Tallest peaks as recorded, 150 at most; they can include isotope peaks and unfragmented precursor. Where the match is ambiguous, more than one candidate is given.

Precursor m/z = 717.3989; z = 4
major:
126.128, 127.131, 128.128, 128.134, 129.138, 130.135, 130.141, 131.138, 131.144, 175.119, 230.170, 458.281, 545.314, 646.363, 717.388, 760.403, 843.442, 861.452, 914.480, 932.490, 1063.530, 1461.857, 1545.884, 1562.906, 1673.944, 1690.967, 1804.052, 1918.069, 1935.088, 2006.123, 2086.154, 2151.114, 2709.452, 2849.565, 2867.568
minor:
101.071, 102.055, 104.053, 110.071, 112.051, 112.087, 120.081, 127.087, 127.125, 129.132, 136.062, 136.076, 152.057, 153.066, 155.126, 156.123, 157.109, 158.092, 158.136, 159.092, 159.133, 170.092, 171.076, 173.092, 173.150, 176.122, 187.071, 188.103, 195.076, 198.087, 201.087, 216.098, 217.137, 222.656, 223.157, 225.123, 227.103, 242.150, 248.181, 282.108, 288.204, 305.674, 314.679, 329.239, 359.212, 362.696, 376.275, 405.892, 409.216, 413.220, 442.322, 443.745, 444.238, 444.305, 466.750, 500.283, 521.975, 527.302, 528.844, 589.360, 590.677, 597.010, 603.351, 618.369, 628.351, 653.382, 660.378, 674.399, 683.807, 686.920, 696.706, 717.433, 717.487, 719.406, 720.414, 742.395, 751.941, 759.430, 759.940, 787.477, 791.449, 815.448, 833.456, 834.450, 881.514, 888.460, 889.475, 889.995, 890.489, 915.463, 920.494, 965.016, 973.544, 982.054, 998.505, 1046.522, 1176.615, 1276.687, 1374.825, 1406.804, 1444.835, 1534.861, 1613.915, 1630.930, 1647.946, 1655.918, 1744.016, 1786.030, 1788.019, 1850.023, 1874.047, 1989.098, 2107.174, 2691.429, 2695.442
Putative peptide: [TMT6plex]-EVSTNTAMIQTSK[TMT6plex]TEITELRR [very high, 99%]
Chemical formula: C115[13C]8H214N32[15N]2O41S
Backbone bonds with an ion: 17 of 20
From protein: Keratin, type I cytoskeletal 13 (KRT13, P13646)
Location: 306-326
Observed mass: 2865.566 Da
Residues whose order the peaks leave open: T14-E15, T17-E18, L19-R20
Peak assignments:
175.119,y1+
444.305,y3+
222.656,y3++
674.399,y5+
787.477,y6+
1374.825,y9+
1461.857,y10+
1562.906,y11+
1690.967,y12+
1804.052,y13+
1935.088,y14+
2006.123,y15+
2107.174,y16+
359.212,b1+
458.281,b2+
545.314,b3+
646.363,b4+
760.403,b5+
861.452,b6+
932.490,b7+
1063.530,b8+
1176.615,b9+
1850.023,b13+
157.109,y1-H2O+
158.092,y1-NH3+
500.283,y8-H2O++
1444.835,y10-NH3+
1545.884,y11-NH3+
1673.944,y12-NH3+
1786.030,y13-H2O+
1918.069,y14-NH3+
1989.098,y15-NH3+
527.302,b3-H2O+
628.351,b4-H2O+
742.395,b5-H2O+
843.442,b6-H2O+
914.480,b7-H2O+
915.463,b7-NH3+
618.369,a4+
833.456,a6+
173.092,int TA
188.103,int TN-CO
198.087,int TN-H2O
216.098,int TN
242.150,int IQ
101.071,immonium Q
102.055,immonium E
104.053,immonium M
112.087,immonium R-NH3
230.170,tag ion
126.128,reporter
127.125,reporter
127.131,reporter
128.128,reporter
128.134,reporter
129.132,reporter
129.138,reporter
130.135,reporter
130.141,reporter
131.138,reporter
131.144,reporter
176.122,y1+ 13C
223.157,y3++ 13C

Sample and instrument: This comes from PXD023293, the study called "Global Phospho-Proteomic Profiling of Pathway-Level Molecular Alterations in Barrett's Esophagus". Taxon: Homo sapiens. Experimental condition: material: esophageal biopsy; multiplexed: Barrett's esophagus, paired adjacent normal and non-Barrett's control biopsies. Enzyme: trypsin. The spectra were recorded on Q Exactive HF-X. Multiply charged fragments may be listed at their singly charged m/z, since the data were charge-deconvoluted.